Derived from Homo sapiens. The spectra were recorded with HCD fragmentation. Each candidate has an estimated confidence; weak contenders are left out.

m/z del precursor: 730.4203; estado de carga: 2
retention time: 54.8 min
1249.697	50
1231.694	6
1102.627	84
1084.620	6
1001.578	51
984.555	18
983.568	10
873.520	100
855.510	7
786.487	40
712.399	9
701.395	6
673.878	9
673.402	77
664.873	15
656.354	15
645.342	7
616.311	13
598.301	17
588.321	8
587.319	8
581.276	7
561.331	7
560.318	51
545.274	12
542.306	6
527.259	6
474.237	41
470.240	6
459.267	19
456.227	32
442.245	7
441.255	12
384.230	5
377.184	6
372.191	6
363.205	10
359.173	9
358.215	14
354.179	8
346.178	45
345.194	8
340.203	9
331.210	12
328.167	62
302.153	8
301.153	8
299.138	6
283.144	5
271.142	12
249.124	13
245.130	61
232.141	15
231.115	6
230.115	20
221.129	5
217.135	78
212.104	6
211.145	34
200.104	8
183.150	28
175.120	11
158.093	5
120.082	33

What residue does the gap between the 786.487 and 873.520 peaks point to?
The residue mass of serine (S) is 87.032, which matches the gap of 87.033.

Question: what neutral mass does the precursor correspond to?
With 1.00728 as the proton mass, (m/z − 1.00728) × 2 = 1458.826 Da.

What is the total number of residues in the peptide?
The peptide is 13 residues long.

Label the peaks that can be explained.
120.082: Imm-F, 158.093: y1-NH3, 175.120: y1, 183.150: a2, 211.145: b2, 212.104: TQ-H2O internal, 217.135: PF-CO internal, 221.129: FT-CO internal, 230.115: TQ internal, 231.115: FT-H2O internal, 232.141: y2, 245.130: PF internal, 249.124: FT internal, 328.167: PFT-H2O internal, 331.210: y3, 340.203: b3-H2O, 346.178: PFT internal, 358.215: b3, 359.173: FTQ-H2O internal, 377.184: FTQ internal, 441.255: b4-H2O, 442.245: y4-NH3, 459.267: b4, 474.237: PFTQ internal, 542.306: y5-H2O, 560.318: y5, 587.319: b5, 664.873: y12-H2O(2+), 673.402: y6, 673.878: y12(2+), 786.487: y7, 855.510: y8-H2O, 873.520: y8, 983.568: b9-H2O, 1001.578: b9, 1084.620: y10-H2O, 1102.627: y10, 1231.694: y11-H2O, 1249.697: y11

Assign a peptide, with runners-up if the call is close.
{"LPFTQSILTQVGR": 0.99}

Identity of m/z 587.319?
The peak at m/z 587.319 belongs to b5, i.e. the first 5 residues (LPFTQ), charge 1+.

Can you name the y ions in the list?
y1, y2, y3, y5, y6, y7, y8, y10, y11 and y12.

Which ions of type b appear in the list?
b2, b3, b4, b5 and b9.